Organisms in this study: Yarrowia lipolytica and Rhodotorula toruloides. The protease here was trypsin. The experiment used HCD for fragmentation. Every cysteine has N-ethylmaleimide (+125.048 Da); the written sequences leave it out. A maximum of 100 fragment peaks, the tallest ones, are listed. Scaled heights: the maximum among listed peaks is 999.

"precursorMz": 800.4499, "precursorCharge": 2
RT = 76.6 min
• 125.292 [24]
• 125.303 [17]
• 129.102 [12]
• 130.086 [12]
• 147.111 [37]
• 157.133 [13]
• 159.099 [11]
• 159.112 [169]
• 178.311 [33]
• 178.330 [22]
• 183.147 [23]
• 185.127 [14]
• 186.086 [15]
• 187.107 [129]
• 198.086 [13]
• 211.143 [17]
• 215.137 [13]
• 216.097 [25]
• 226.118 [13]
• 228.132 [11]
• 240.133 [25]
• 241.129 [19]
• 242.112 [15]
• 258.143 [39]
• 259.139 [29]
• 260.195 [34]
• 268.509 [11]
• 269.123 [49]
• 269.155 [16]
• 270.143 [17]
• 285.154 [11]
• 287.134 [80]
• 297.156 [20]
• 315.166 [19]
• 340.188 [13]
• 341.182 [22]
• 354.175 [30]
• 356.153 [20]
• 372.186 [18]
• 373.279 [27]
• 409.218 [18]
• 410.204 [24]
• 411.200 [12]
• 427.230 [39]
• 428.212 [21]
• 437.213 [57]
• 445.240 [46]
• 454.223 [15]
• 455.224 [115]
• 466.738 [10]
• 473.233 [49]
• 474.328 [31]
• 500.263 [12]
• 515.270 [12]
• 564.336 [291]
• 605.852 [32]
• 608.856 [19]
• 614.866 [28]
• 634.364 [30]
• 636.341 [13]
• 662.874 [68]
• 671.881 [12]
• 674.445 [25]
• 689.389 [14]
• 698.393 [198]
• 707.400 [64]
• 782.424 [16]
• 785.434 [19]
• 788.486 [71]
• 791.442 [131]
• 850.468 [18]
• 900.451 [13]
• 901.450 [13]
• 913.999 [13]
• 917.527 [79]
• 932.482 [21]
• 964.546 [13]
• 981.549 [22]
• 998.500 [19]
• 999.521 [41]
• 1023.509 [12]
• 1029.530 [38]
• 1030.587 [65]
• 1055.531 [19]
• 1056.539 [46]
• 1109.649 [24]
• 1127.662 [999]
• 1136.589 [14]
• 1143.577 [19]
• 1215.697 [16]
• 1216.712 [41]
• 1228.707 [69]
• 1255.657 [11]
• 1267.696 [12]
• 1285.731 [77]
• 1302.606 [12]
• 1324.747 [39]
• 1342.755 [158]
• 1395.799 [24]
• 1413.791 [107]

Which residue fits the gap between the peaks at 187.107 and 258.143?
Observed 71.036, residue mass 71.037, matched to alanine (A).

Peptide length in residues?
A total of 16 residues.

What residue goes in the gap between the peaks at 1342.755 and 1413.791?
Gap: 71.036 | Match: alanine (A) | Residue mass: 71.037

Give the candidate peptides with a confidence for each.
SVAGGTPLENSLTLLK 99%

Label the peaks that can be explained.
y1 at 147.111; y2 at 260.195; y3 at 373.279; y4 at 474.328; y6 at 674.445; y7 at 788.486; y8 at 917.527; y10 at 1127.662; y10++ at 564.336; y11 at 1228.707; y11++ at 614.866; y12 at 1285.731; y13 at 1342.755; y13++ at 671.881; y14 at 1413.791; y14++ at 707.400; b2 at 187.107; b3 at 258.143; b4 at 315.166; b5 at 372.186; b6 at 473.233; y1-H2O at 129.102; y1-NH3 at 130.086; y10-H2O at 1109.649; y11-H2O++ at 605.852; y12-H2O++ at 634.364; y13-H2O at 1324.747; y13-H2O++ at 662.874; y14-H2O++ at 698.393; b3-H2O at 240.133; b4-H2O at 297.156; b5-H2O at 354.175; b6-H2O at 455.224; a2 at 159.112; a6 at 445.240; precursor-H2O++ at 791.442; internal PL-CO at 183.147; internal AGG at 186.086; internal GGT-H2O at 198.086; internal PL at 211.143; internal LT at 215.137; internal GGT at 216.097; internal VAG at 228.132; internal VAGG at 285.154; internal AGGT at 287.134; internal PLE at 340.188

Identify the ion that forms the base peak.
The annotation at m/z 1127.662 is y10, which stands for the last 10 residues (PLENSLTLLK), charge 1+.